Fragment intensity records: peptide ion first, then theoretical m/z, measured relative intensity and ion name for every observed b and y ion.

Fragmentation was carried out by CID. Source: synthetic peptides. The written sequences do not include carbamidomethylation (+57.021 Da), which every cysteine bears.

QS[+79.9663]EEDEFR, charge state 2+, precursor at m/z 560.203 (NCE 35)
BEGIN PEAKS
322.187  999 (y2)
451.230  430 (y3)
566.257  410 (y4)
695.299  240 (y5)
175.119  160 (y1)
669.176  70 (b5)
798.219  70 (b6)
824.342  50 (y6)
554.149  40 (b4)
496.174  30 (y7 2+)
296.064  20 (b2)
991.340  20 (y7)
425.107  10 (b3)
945.287  10 (b7)
END PEAKS

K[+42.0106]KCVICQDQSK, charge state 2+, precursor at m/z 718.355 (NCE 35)
BEGIN PEAKS
1137.503  999 (y9)
765.320  689 (y6)
878.404  500 (y7)
671.391  400 (b5)
1074.507  390 (b8)
977.472  350 (y8)
299.208  290 (b2)
633.302  180 (y10 2+)
459.238  160 (b3)
558.307  150 (b4)
1202.566  120 (b9)
831.422  110 (b6)
959.480  110 (b7)
362.203  100 (y3)
477.230  100 (y4)
605.289  90 (y5)
416.214  60 (b6 2+)
1289.598  60 (b10)
645.302  50 (b10 2+)
234.145  40 (y2)
537.757  20 (b8 2+)
1265.598  20 (y10)
601.786  10 (b9 2+)
END PEAKS

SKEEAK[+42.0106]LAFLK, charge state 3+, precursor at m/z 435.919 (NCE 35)
BEGIN PEAKS
591.386  999 (y5)
416.768  989 (y7 2+)
478.302  739 (y4)
358.185  689 (b6 2+)
414.727  619 (b7 2+)
407.265  480 (y3)
545.257  410 (b5)
381.250  270 (y6 2+)
173.092  260 (b3 2+)
715.362  260 (b6)
450.245  190 (b8 2+)
580.322  170 (b10 2+)
296.197  150 (y5 2+)
216.134  130 (b2)
147.113  120 (y1)
345.177  100 (b3)
523.779  90 (b9 2+)
260.197  80 (y2)
474.219  70 (b4)
761.492  60 (y6)
273.132  50 (b5 2+)
130.602  40 (y2 2+)
239.655  40 (y4 2+)
609.858  40 (y10 2+)
828.446  40 (b7)
204.136  30 (y3 2+)
1046.552  20 (b9)
237.613  10 (b4 2+)
END PEAKS

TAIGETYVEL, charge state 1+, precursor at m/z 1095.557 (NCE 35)
BEGIN PEAKS
964.462  999 (b9)
835.420  987 (b8)
736.351  235 (b7)
923.472  235 (y8)
810.388  94 (y7)
624.324  71 (y5)
573.288  59 (b6)
472.240  47 (b5)
523.276  24 (y4)
753.367  24 (y6)
994.509  12 (y9)
END PEAKS